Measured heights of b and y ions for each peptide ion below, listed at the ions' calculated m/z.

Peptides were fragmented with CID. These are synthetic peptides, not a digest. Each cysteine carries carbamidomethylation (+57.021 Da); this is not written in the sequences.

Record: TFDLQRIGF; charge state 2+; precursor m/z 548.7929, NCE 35
166.086	5	y1
223.108	22	y2
246.650	1	y4++
249.123	27	b2
310.679	1	y5++
336.192	11	y3
364.150	32	b3
367.221	1	y6++
381.201	5	b6++
437.743	7	b7++
466.253	17	b8++
477.234	12	b4
492.293	33	y4
498.269	6	y8++
605.293	8	b5
620.352	42	y5
733.436	25	y6
761.394	25	b6
848.462	100	y7
874.478	49	b7
931.500	11	b8
995.531	1	y8

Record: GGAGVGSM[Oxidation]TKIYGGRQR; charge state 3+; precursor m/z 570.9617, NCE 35
175.119	1	y1
186.087	1	b3
230.143	1	y3++
243.109	4	b4
258.654	1	y4++
287.164	1	y5++
303.178	1	y2
342.177	4	b5
368.696	1	y6++
399.199	1	b6
425.238	1	y7++
431.708	1	b10++
459.279	1	y3
486.231	1	b7
488.250	4	b11++
489.286	1	y8++
516.300	1	y4
539.809	1	y9++
573.322	1	y5
598.292	1	b13++
613.327	2	y10++
626.803	1	b14++
633.266	1	b8
656.843	8	y11++
685.354	100	y12++
704.854	1	b15++
734.314	1	b9
734.888	11	y13++
736.385	1	y6
763.399	18	y14++
768.883	1	b16++
798.917	1	y15++
827.428	1	y16++
849.469	1	y7
862.409	1	b10
975.493	1	b11
977.564	1	y8
1078.612	1	y9
1138.556	1	b12
1195.578	1	b13
1312.679	1	y11
1369.700	1	y12

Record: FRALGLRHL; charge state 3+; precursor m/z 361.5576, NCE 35
132.102	11	y1
135.084	1	y2++
188.111	1	b3++
213.135	1	y3++
269.161	5	y2
269.677	5	y4++
273.163	1	b5++
298.187	7	y5++
304.177	5	b2
354.729	2	y6++
375.214	5	b3
390.248	2	y7++
407.756	20	b7++
425.262	10	y3
468.299	21	y8++
476.285	100	b8++
488.298	5	b4
538.346	3	y4
545.319	7	b5
595.367	10	y5
658.404	1	b6
708.452	1	y6
779.489	1	y7
814.505	3	b7

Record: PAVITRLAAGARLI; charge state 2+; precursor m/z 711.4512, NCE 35
245.186	2	y2
268.166	24	b3
336.214	1	y7++
376.245	1	b7++
381.250	10	b4
401.287	5	y3
411.763	2	b8++
447.282	3	b9++
470.806	5	y9++
472.324	4	y4
475.793	4	b10++
482.297	4	b5
511.311	5	b11++
521.330	6	y10++
529.346	19	y5
577.872	10	y11++
589.362	100	b12++
600.383	26	y6
627.406	8	y12++
638.398	24	b6
645.904	35	b13++
662.925	13	y13++
671.420	37	y7
751.482	8	b7
784.504	49	y8
822.520	27	b8
893.557	34	b9
940.605	2	y9
950.578	9	b10
1021.615	19	b11
1041.653	3	y10
1154.737	1	y11
1177.716	1	b12
1253.805	1	y12
1290.800	1	b13
1324.842	1	y13

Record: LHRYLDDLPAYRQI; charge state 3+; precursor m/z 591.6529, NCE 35
204.129	1	b3++
251.150	1	b2
260.160	1	y2
285.661	1	b4++
290.166	1	y4++
325.685	1	y5++
342.203	1	b5++
374.211	67	y6++
399.716	3	b6++
407.251	1	b3
416.262	2	y3
430.753	3	y7++
457.230	19	b7++
488.267	1	y8++
513.772	100	b8++
562.298	10	b9++
570.315	1	b4
579.325	11	y4
597.817	3	b10++
602.322	1	y10++
650.362	12	y5
679.349	1	b11++
683.399	1	b5
683.854	1	y11++
747.415	55	y6
757.399	2	b12++
761.904	4	y12++
798.426	1	b6
821.428	2	b13++
830.434	1	y13++
860.499	3	y7
913.453	4	b7
975.526	1	y8
1026.537	26	b8
1090.553	1	y9
1194.627	1	b10
1203.637	1	y10
1366.700	1	y11

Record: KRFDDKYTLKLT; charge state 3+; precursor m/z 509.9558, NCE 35
181.126	1	y3++
233.150	8	y2
274.153	2	b4++
285.203	2	b2
288.192	1	y5++
331.666	8	b5++
361.245	7	y3
369.723	6	y6++
395.714	58	b6++
432.272	11	b3
433.771	27	y7++
474.329	12	y4
477.246	44	b7++
491.284	100	y8++
527.769	8	b8++
547.299	87	b4
575.376	30	y5
584.311	14	b9++
622.332	2	y10++
648.359	38	b10++
662.326	30	b5
700.383	3	y11++
704.901	43	b11++
738.440	29	y6
790.421	9	b6
866.535	2	y7
953.484	1	b7
981.562	1	y8
1054.532	1	b8
1167.616	1	b9
1243.657	1	y10
1295.711	1	b10

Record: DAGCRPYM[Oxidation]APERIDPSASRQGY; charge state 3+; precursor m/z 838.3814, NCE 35
239.103	1	y2
244.093	1	b3
262.135	1	y4++
329.142	1	b6++
341.169	1	y6++
367.161	1	y3
404.123	1	b4
433.212	1	y8++
484.192	1	b8++
519.710	1	b9++
523.262	1	y4
547.267	1	y10++
560.225	2	b5
568.237	1	b10++
610.294	1	y5
625.318	4	y11++
632.758	1	b11++
657.277	2	b6
681.331	1	y6
710.808	2	b12++
738.365	3	y13++
767.350	20	b13++
768.363	6	y7
773.884	1	y14++
820.341	2	b7
824.864	62	b14++
847.402	3	y15++
865.416	100	y8
873.390	1	b15++
916.906	1	b16++
928.933	1	y16++
952.425	1	b17++
967.376	1	b8
977.460	5	y17++
980.443	2	y9
995.941	1	b18++
1038.413	2	b9
1055.510	1	y18++
1073.991	1	b19++
1093.527	1	y10
1135.466	1	b10
1135.526	1	y19++
1166.531	1	b21++
1199.555	1	y21++
1249.628	1	y11
1264.509	2	b11
1378.671	1	y12
1533.694	1	b13
1648.721	1	b14

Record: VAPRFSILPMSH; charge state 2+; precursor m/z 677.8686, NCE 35
243.109	9	y2
268.166	1	b3
349.189	1	y6++
374.149	3	y3
386.229	1	b7++
424.267	2	b4
466.239	1	y8++
471.202	58	y4
491.298	3	b9++
544.289	1	y9++
571.335	3	b5
584.286	17	y5
592.816	39	y10++
600.334	3	b11++
628.334	6	y11++
658.367	2	b6
697.370	1	y6
771.451	15	b7
784.402	1	y7
884.535	100	b8
931.471	2	y8
981.588	2	b9
1087.572	1	y9
1112.629	21	b10
1184.625	3	y10
1199.661	28	b11

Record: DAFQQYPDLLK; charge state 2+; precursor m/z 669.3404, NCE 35
260.197	5	y2
293.184	1	y5++
334.140	14	b3
373.281	4	y3
374.716	1	y6++
438.745	1	y7++
462.198	18	b4
488.308	5	y4
502.774	22	y8++
576.308	97	y9++
585.361	100	y5
590.257	38	b5
748.424	95	y6
753.320	53	b6
850.373	3	b7
876.483	66	y7
965.400	3	b8
1004.541	30	y8
1078.484	13	b9
1151.609	4	y9
1191.568	26	b10
1222.647	1	y10

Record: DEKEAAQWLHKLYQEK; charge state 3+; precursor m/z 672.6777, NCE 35
187.090	1	b3++
245.077	3	b2
276.155	3	y2
284.142	1	y4++
287.129	1	b5++
322.648	1	b6++
373.172	3	b3
404.214	4	y3
473.261	13	y7++
479.717	1	b8++
502.214	10	b4
529.803	3	y8++
567.277	11	y4
573.251	4	b5
604.788	8	b10++
622.843	23	y9++
644.289	8	b6
680.361	12	y5
686.872	5	y10++
722.391	28	y11++
725.378	6	b12++
757.909	78	y12++
772.347	4	b7
806.910	6	b13++
808.456	20	y6
822.431	100	y13++
870.939	9	b14++
886.478	36	y14++
935.460	17	b15++
945.515	23	y7
950.999	1	y15++
958.427	4	b8
1058.599	3	y8
1071.510	4	b9
1208.569	2	b10
1244.679	2	y9
1336.664	1	b11
1443.774	1	y11
1612.812	1	b13

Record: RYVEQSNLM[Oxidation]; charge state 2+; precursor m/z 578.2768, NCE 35
166.053	11	y1
279.137	25	y2
320.172	4	b2
338.674	1	b5++
382.190	1	b6++
393.180	9	y3
419.240	35	b3
439.212	4	b7++
480.212	29	y4
495.754	22	b8++
548.283	23	b4
608.271	14	y5
676.341	39	b5
737.313	22	y6
763.373	13	b6
836.382	4	y7
877.416	38	b7
990.500	100	b8
999.445	1	y8

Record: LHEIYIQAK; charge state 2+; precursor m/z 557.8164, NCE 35
218.150	2	y2
251.150	43	b2
346.208	3	y3
368.224	1	y6++
380.193	24	b3
385.216	1	b6++
449.245	1	b7++
459.293	5	y4
484.764	1	b8++
493.277	7	b4
501.274	66	y8++
622.356	17	y5
656.340	5	b5
735.440	31	y6
769.424	5	b6
864.483	100	y7
897.483	4	b7
968.520	4	b8
1001.541	1	y8

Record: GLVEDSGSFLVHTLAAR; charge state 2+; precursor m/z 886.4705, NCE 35
246.156	1	y2
270.181	1	b3
317.193	6	y3
399.224	1	b4
430.277	9	y4
514.251	4	b5
514.306	4	y9++
531.325	29	y5
557.822	2	y10++
586.333	2	y11++
601.283	2	b6
621.312	5	b12++
629.849	26	y12++
658.304	2	b7
668.384	100	y6
687.362	15	y13++
728.378	2	b14++
745.336	4	b8
751.884	25	y14++
767.452	55	y7
799.415	1	b16++
801.418	30	y15++
857.960	3	y16++
880.536	22	y8
892.405	2	b9
1005.489	11	b10
1027.605	33	y9
1104.557	13	b11
1114.637	22	y10
1171.658	35	y11
1241.616	24	b12
1258.690	32	y12
1342.664	10	b13
1373.717	20	y13
1455.748	10	b14
1502.760	14	y14
1526.785	8	b15
1597.822	8	b16
1601.828	1	y15

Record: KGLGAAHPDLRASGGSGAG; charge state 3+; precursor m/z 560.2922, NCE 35
178.618	1	b4++
186.124	1	b2
204.098	1	y3
214.137	1	b5++
249.655	1	b6++
291.130	1	y4
299.208	1	b3
348.151	1	y5
356.229	1	b4
360.175	1	y9++
366.711	1	b8++
424.225	1	b9++
427.266	1	b5
474.231	1	y11++
480.767	2	b10++
498.303	6	b6
563.242	1	y8
591.286	3	y13++
594.336	1	b12++
635.362	37	b7
637.852	5	b13++
662.324	2	y15++
666.363	4	b14++
690.834	4	y16++
694.873	7	b15++
719.343	4	y9
732.415	1	b8
738.389	24	b16++
747.376	8	y17++
766.900	100	b17++
775.887	49	y18++
802.419	8	b18++
832.427	8	y10
847.442	3	b9
947.454	2	y11
960.526	1	b10
1044.507	12	y12
1116.627	1	b11
1181.566	1	y13
1187.664	1	b12
1252.603	1	y14
1274.696	1	b13
1323.640	1	y15
1380.661	1	y16
1550.767	1	y18